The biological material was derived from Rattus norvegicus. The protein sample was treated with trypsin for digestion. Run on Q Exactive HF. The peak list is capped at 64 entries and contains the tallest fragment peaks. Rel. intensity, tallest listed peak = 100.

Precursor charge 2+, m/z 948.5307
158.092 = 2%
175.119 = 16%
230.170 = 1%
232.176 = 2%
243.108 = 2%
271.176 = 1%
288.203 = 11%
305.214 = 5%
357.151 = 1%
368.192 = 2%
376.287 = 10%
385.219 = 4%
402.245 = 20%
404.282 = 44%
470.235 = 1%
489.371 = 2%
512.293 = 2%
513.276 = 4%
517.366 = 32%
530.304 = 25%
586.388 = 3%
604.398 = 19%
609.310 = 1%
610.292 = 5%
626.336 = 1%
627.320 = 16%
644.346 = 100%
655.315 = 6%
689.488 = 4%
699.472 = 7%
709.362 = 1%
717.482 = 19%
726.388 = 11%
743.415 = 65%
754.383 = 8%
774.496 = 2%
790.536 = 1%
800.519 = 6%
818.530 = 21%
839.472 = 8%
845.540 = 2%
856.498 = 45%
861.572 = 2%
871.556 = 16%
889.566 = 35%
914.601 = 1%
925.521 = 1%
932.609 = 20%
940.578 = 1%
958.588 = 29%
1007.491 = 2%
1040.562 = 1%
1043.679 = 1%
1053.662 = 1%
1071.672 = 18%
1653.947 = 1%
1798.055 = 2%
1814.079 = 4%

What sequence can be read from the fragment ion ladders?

The precursor ion at m/z 948.5307 carries charge 2+, so its neutral mass is 1895.047 Da.

Beginning at water plus a proton (19.018), read the y ions from the C-terminus:
y1 175.119: +156.101 = R
y2 288.203: +113.084 = L/I
y3 402.245: +114.042 = N
y4 530.304: +128.059 = Q
y5 644.346: +114.042 = N
y6 743.415: +99.069 = V
y7 856.498: +113.083 = L/I
y8 1007.491: +150.993 = C(+47.98)
Going from the last y ion to the whole peptide (MH+): 888.56 = an unread stretch

Here is the b series, read from the N-terminus and starting from a proton (1.007):
b1 404.282: +403.275 = V with the terminal +304.21
b2 517.366: +113.084 = L/I
b3 604.398: +87.032 = S
b4 717.482: +113.084 = L/I
b5 818.530: +101.048 = T
b6 889.566: +71.036 = A
b7 1040.562: +150.996 = C(+47.98)

Record: peptide [TMTpro]-VISLTAC[Trioxidation]LVNQNLR, matched; mass 1895.047 Da, calculated. These steps cannot tell L from I.

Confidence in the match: 90%
Peaks accounted for: y1-NH3 (158.092), y1 (175.119), int NQ (243.108), y2-NH3 (271.176), y2 (288.203), whole tag (305.214), int NQN (357.151), a1 (376.287), y3-NH3 (385.219), y3 (402.245), b1 (404.282), int NQNL (470.235), a2 (489.371), y4-H2O (512.293), y4-NH3 (513.276), b2 (517.366), y4 (530.304), b3-H2O (586.388), b3 (604.398), y5-NH3 (627.320), y5 (644.346), a4 (689.488), b4-H2O (699.472), b4 (717.482), y6-NH3 (726.388), y6 (743.415), a5 (790.536), b5-H2O (800.519), b5 (818.530), y7-NH3 (839.472), y7 (856.498), a6 (861.572), b6-H2O (871.556), b6 (889.566), y8 (1007.491), b7 (1040.562)